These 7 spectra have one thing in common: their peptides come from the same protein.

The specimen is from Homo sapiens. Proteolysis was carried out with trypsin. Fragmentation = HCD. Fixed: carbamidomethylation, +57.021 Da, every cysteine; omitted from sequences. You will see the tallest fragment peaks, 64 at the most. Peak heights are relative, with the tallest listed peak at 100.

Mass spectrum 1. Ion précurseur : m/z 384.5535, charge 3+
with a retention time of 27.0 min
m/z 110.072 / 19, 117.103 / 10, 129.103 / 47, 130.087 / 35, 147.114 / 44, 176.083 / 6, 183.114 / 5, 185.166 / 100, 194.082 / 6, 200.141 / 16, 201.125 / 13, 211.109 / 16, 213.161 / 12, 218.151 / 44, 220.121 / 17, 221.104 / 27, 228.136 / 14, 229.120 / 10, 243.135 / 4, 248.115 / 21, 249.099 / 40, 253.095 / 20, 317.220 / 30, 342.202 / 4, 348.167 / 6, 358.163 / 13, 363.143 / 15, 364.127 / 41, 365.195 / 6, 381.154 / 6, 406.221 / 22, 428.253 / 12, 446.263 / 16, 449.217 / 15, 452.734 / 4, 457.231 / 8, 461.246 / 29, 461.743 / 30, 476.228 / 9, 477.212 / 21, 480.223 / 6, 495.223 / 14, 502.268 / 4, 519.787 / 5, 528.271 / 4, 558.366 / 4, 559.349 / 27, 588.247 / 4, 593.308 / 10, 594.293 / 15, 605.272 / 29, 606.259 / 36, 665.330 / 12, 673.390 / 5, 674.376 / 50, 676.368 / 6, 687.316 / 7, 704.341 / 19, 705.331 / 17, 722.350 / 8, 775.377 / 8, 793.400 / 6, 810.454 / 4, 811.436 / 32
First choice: LVQHDLQ[+0.9840]VAK, very high
Fragment ions: 110.072 = Imm-H | 129.103 = y(1)-H2O | 130.087 = y(1)-NH3 | 147.114 = y(1) | 185.166 = a(2) | 200.141 = y(2)-H2O | 201.125 = y(2)-NH3 | 213.161 = b(2) | 218.151 = y(2) | 228.136 = internal-VQ | 229.120 = internal-DL | 243.135 = internal-LQ[+0.9840] | 253.095 = internal-HD | 317.220 = y(3) | 342.202 = internal-LQ[+0.9840]V | 358.163 = internal-DLQ[+0.9840] | 365.195 = internal-VQH | 381.154 = internal-QHD | 406.221 = y(7)++ | 428.253 = y(4)-H2O | 446.263 = y(4) | 457.231 = internal-DLQ[+0.9840]V | 461.743 = y(8)-NH3++ | 480.223 = internal-VQHD | 495.223 = internal-HDLQ[+0.9840] | 519.787 = y(9)++ | 559.349 = y(5) | 593.308 = b(5) | 674.376 = y(6) | 811.436 = y(7)

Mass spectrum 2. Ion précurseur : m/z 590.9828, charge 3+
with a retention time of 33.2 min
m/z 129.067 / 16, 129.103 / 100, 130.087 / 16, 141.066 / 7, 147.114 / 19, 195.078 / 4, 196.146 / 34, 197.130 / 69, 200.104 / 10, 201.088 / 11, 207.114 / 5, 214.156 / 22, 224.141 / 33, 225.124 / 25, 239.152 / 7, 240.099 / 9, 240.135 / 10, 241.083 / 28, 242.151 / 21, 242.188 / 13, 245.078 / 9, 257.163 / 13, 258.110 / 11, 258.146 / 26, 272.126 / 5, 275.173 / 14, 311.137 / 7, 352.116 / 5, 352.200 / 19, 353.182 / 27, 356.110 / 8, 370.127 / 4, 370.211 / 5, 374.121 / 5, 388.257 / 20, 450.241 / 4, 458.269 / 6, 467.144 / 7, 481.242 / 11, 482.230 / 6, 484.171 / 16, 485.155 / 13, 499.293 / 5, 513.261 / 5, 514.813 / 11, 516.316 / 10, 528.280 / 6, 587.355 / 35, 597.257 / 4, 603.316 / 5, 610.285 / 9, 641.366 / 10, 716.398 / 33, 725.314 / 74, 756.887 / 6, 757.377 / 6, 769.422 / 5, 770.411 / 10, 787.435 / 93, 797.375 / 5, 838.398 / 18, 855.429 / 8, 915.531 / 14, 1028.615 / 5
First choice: QLQEEDLKAQ[+0.9840]AQLQK, very high
Fragment ions: 129.103 = y(1)-H2O | 130.087 = y(1)-NH3 | 147.114 = y(1) | 200.104 = internal-AQ | 201.088 = internal-AQ[+0.9840] | 214.156 = a(2) | 224.141 = b(2)-H2O | 225.124 = b(2)-NH3 | 240.099 = internal-QE-H2O | 242.151 = b(2) | 242.188 = internal-LK | 245.078 = internal-ED | 257.163 = y(2)-H2O | 258.110 = internal-QE | 258.146 = y(2)-NH3 | 272.126 = internal-AQ[+0.9840]A | 275.173 = y(2) | 352.200 = b(3)-H2O | 353.182 = b(3)-NH3 | 356.110 = internal-EED-H2O | 370.211 = b(3) | 374.121 = internal-EED | 388.257 = y(3) | 458.269 = y(8)++ | 481.242 = b(4)-H2O | 482.230 = b(4)-NH3 | 499.293 = y(4)-NH3 | 514.813 = y(9)++ | 516.316 = y(4) | 528.280 = b(9)++ | 587.355 = y(5) | 610.285 = b(5)-H2O | 716.398 = y(6) | 725.314 = b(6)-H2O | 756.887 = y(13)-NH3++ | 770.411 = y(7)-NH3 | 787.435 = y(7) | 838.398 = b(7)-H2O | 915.531 = y(8) | 1028.615 = y(9)

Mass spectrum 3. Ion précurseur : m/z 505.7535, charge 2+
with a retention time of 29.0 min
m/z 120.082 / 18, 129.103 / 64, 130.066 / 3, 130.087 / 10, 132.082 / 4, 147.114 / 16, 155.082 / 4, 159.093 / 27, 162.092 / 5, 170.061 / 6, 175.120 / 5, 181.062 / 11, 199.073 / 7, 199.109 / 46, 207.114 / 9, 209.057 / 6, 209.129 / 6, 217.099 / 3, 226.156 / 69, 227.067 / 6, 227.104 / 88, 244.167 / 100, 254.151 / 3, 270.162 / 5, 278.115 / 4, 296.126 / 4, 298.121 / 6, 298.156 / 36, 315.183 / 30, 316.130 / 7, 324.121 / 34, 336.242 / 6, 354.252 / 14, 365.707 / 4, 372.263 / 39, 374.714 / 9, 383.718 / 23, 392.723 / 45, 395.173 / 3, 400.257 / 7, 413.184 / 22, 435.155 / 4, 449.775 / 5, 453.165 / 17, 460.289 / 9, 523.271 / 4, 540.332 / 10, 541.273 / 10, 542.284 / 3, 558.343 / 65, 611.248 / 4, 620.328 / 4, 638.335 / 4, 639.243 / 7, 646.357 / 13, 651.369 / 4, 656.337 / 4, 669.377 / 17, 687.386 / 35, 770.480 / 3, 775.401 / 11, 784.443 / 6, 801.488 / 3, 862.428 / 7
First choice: [-17.0265]-QDPEWKPK, very high
Fragment ions: 129.103 = y(1)-H2O | 130.087 = y(1)-NH3 | 147.114 = y(1) | 159.093 = Imm-W | 199.073 = a(2) | 199.109 = internal-PE-CO | 209.057 = b(2)-H2O | 226.156 = y(2)-H2O | 227.067 = b(2) | 227.104 = internal-PE | 244.167 = y(2) | 296.126 = a(3) | 298.121 = internal-EW-H2O | 315.183 = internal-WK | 316.130 = internal-EW | 324.121 = b(3) | 354.252 = y(3)-H2O | 372.263 = y(3) | 383.718 = y(6)-H2O++ | 392.723 = y(6)++ | 395.173 = internal-PEW-H2O | 413.184 = internal-PEW | 435.155 = b(4)-H2O | 453.165 = b(4) | 540.332 = y(4)-H2O | 558.343 = y(4) | 611.248 = a(5) | 638.335 = internal-PEWKP | 639.243 = b(5) | 669.377 = y(5)-H2O | 687.386 = y(5) | 784.443 = y(6)

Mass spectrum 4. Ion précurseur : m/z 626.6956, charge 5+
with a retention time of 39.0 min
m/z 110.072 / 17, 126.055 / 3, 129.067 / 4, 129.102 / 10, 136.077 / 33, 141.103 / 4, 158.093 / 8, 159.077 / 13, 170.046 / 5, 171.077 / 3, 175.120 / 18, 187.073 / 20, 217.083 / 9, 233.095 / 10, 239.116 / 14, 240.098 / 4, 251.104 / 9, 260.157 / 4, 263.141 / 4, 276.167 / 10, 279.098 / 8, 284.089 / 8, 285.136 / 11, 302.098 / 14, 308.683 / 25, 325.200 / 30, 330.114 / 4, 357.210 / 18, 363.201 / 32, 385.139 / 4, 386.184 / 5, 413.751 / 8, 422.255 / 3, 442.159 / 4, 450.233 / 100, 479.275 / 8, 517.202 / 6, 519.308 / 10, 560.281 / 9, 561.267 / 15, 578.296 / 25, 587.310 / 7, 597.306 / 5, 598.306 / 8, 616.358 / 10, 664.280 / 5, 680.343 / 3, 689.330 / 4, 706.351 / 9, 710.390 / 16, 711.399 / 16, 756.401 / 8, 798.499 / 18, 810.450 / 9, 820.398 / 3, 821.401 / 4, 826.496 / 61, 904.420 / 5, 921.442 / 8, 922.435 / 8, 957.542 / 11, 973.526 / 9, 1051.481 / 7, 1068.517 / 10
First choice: PARPPPPIMTDGEDADYTHFTNQQSSTR, very high
Fragment ions: 110.072 = Imm-H | 136.077 = Imm-Y | 141.103 = a(2) | 158.093 = y(1)-NH3 | 159.077 = internal-GE-CO | 175.120 = y(1) | 187.073 = internal-GE | 217.083 = internal-TD | 233.095 = internal-MT | 239.116 = internal-TH | 251.104 = internal-DY-CO | 260.157 = b(5)++ | 276.167 = y(2) | 279.098 = internal-DY | 284.089 = internal-DGE-H2O | 285.136 = internal-HF | 302.098 = internal-DGE | 308.683 = b(6)++ | 325.200 = b(3) | 357.210 = b(7)++ | 363.201 = y(3) | 386.184 = internal-THF | 413.751 = b(8)++ | 422.255 = b(4) | 450.233 = y(4) | 479.275 = b(9)++ | 519.308 = b(5) | 560.281 = y(5)-H2O | 561.267 = y(5)-NH3 | 578.296 = y(5) | 587.310 = b(11)++ | 616.358 = b(6) | 680.343 = b(13)++ | 689.330 = y(6)-NH3 | 706.351 = y(6) | 798.499 = a(8) | 820.398 = y(7) | 826.496 = b(8) | 904.420 = y(8)-NH3 | 921.442 = y(8) | 957.542 = b(9) | 1051.481 = y(9)-NH3 | 1068.517 = y(9)

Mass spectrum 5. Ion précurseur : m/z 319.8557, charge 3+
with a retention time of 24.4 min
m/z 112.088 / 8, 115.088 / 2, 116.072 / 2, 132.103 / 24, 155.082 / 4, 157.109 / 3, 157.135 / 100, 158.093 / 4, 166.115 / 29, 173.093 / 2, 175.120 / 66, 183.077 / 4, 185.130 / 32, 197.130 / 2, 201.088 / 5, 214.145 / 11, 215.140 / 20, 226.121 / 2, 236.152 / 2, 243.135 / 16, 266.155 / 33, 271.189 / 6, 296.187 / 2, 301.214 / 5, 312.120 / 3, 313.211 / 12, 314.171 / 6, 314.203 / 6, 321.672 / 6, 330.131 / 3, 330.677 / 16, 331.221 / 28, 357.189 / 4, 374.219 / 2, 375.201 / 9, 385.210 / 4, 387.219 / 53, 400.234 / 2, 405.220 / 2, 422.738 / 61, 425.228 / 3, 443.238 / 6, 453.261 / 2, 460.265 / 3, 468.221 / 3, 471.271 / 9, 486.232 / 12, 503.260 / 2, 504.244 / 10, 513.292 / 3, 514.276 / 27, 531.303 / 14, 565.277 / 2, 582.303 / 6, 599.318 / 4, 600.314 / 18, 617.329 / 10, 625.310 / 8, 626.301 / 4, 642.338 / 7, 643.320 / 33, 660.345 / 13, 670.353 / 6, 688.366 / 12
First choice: LAIEAERR, very high
Fragment ions: 112.088 = Imm-R-NH3 | 157.109 = y(1)-H2O | 157.135 = a(2) | 158.093 = y(1)-NH3 | 166.115 = y(2)++ | 173.093 = internal-EA-CO | 175.120 = y(1) | 183.077 = internal-EA-H2O | 185.130 = b(2) | 201.088 = internal-EA | 215.140 = internal-IE-CO | 243.135 = internal-IE | 266.155 = y(4)++ | 312.120 = internal-EAE-H2O | 313.211 = y(2)-H2O | 314.171 = internal-AIE | 321.672 = y(5)-H2O++ | 330.131 = internal-EAE | 330.677 = y(5)++ | 331.221 = y(2) | 357.189 = internal-AER | 385.210 = internal-AIEA | 387.219 = y(6)++ | 422.738 = y(7)++ | 443.238 = y(3)-NH3 | 460.265 = y(3) | 486.232 = internal-EAER | 513.292 = y(4)-H2O | 514.276 = y(4)-NH3 | 531.303 = y(4) | 642.338 = y(5)-H2O | 643.320 = y(5)-NH3 | 660.345 = y(5)

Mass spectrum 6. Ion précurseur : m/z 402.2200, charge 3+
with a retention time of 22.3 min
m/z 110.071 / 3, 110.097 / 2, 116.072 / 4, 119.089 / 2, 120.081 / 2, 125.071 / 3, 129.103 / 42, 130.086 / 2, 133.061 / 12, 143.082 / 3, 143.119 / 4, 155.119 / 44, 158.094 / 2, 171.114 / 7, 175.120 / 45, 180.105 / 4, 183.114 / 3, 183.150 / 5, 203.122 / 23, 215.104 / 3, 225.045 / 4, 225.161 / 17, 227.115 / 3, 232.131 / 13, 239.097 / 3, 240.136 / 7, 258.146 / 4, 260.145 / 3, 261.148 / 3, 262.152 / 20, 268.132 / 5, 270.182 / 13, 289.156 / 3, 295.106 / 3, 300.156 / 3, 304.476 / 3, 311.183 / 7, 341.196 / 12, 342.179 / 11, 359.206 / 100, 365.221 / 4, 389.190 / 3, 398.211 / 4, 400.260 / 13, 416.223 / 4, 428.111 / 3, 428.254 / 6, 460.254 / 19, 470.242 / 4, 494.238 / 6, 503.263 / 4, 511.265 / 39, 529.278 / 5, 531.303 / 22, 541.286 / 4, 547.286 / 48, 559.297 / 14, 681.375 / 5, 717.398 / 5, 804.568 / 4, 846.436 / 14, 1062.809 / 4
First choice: VMKEAVSTPSR, very high
Fragment ions: 143.119 = internal-AV-CO | 158.094 = y(1)-NH3 | 171.114 = internal-AV | 175.120 = y(1) | 180.105 = y(3)++ | 203.122 = a(2) | 240.136 = internal-KE-H2O | 258.146 = internal-KE | 260.145 = internal-MK | 262.152 = y(2) | 300.156 = internal-EAV | 341.196 = b(3)-H2O | 342.179 = b(3)-NH3 | 359.206 = b(3) | 389.190 = internal-MKE | 428.254 = internal-KEAV | 460.254 = y(4) | 470.242 = b(4)-H2O | 529.278 = y(5)-H2O | 541.286 = b(5)-H2O | 547.286 = y(5) | 559.297 = b(5) | 717.398 = y(7) | 846.436 = b(8)

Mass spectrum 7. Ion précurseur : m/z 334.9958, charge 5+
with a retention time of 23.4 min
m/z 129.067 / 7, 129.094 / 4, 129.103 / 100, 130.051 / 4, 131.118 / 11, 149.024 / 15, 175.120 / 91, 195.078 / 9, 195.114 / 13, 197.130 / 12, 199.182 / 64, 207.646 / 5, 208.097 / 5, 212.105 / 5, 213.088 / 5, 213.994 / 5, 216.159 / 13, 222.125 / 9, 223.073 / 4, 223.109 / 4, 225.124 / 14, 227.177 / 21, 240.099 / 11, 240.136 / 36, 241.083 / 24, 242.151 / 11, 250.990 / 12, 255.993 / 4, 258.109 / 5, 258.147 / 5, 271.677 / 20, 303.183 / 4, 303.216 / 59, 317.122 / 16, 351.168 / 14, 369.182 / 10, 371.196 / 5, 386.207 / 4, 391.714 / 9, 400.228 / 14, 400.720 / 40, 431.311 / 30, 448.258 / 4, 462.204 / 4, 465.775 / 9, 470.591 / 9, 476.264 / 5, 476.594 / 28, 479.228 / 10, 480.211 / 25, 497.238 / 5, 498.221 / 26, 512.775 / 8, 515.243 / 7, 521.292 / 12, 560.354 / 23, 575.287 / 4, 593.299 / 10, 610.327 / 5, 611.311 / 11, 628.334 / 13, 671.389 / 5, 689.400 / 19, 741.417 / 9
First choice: LLQEKELQEEKKR, very high
Fragment ions: 175.120 = y(1) | 199.182 = a(2) | 207.646 = y(3)-NH3++ | 216.159 = y(3)++ | 227.177 = b(2) | 240.099 = internal-QE-H2O | 240.136 = internal-EK-H2O | 242.151 = internal-LQ | 258.109 = internal-QE | 258.147 = internal-EK | 271.677 = y(4)-H2O++ | 303.216 = y(2) | 371.196 = internal-LQE | 386.207 = internal-QEK | 400.228 = y(6)-H2O++ | 400.720 = y(6)-NH3++ | 431.311 = y(3) | 465.775 = y(7)++ | 521.292 = y(8)-H2O++ | 560.354 = y(4) | 671.389 = y(5)-H2O | 689.400 = y(5) | 741.417 = b(6)

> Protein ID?
Coiled-coil domain-containing protein 50 (CCDC50, Q8IVM0).

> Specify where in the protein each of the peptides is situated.
LVQHDLQVAK (51-60), QLQEEDLKAQAQLQK (61-75), LAIEAERR (95-102), LLQEKELQEEKKR (115-127), VMKEAVSTPSR (155-165), QDPEWKPK (233-240), PARPPPPIMTDGEDADYTHFTNQQSSTR (263-290).

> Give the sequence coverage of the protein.
93 of its 306 residues (30%).